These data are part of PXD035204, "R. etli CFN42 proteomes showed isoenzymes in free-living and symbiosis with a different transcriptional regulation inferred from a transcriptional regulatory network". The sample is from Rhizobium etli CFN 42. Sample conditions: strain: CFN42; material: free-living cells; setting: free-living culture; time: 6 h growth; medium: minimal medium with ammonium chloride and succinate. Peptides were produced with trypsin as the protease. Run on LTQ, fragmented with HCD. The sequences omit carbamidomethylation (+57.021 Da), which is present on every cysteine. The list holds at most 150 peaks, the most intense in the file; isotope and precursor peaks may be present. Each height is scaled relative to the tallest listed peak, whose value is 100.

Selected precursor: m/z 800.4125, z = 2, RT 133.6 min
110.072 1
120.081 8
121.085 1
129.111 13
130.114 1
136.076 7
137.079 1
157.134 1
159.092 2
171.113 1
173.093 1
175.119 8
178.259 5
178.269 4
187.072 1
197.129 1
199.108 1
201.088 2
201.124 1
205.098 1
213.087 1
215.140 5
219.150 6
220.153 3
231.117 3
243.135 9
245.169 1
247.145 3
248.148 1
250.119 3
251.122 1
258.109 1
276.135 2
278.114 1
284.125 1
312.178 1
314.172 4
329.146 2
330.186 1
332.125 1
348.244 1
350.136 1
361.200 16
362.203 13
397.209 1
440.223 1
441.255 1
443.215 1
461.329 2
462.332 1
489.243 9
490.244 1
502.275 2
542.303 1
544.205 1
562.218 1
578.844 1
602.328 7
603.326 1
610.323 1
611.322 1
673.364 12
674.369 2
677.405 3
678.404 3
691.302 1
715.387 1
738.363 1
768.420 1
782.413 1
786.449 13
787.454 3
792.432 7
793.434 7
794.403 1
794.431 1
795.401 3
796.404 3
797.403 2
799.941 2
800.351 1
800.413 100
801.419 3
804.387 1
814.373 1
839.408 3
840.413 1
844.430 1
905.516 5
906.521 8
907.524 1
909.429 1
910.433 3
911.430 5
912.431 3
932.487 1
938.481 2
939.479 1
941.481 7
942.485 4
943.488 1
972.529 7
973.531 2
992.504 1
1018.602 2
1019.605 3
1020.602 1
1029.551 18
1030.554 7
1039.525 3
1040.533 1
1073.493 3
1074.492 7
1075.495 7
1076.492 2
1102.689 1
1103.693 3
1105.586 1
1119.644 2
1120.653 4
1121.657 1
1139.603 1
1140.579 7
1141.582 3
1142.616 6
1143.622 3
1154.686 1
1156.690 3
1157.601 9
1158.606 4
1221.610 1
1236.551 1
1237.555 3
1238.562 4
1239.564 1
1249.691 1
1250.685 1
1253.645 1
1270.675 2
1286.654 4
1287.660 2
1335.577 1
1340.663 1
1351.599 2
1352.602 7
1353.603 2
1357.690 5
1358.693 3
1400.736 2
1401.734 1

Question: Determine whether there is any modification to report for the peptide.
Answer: No, none.

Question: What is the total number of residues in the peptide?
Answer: Length: 14 residues.

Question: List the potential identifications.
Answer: {"LEAEQGWLALGQER": "high, 99%"}

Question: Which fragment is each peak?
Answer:
- y1, 175.119
- y4, 489.243
- y5, 602.328
- y6, 673.364
- y7, 786.449
- y8, 972.529
- y9, 1029.551
- y10, 1157.601
- y11, 1286.654
- y12, 1357.690
- b2, 243.135
- b3, 314.172
- b4, 443.215
- b7, 814.373
- y10-H2O, 1139.603
- y10-NH3, 1140.579
- y12-NH3, 1340.663
- b8-NH3, 910.433
- a2, 215.140
- precursor++, 800.413
- internal AEQ, 329.146
- Imm-W, 159.092
- y4 isotope, 490.244
- y5 isotope, 603.326
- y6 isotope, 674.369
- y7 isotope, 787.454
- y8 isotope, 973.531
- y9 isotope, 1030.554
- y10-NH3 isotope, 1141.582
- y10 isotope, 1158.606
- y11 isotope, 1287.660
- y12 isotope, 1358.693

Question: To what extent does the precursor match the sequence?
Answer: That is an error of +3.2 ppm, since the calculated m/z is 800.4099.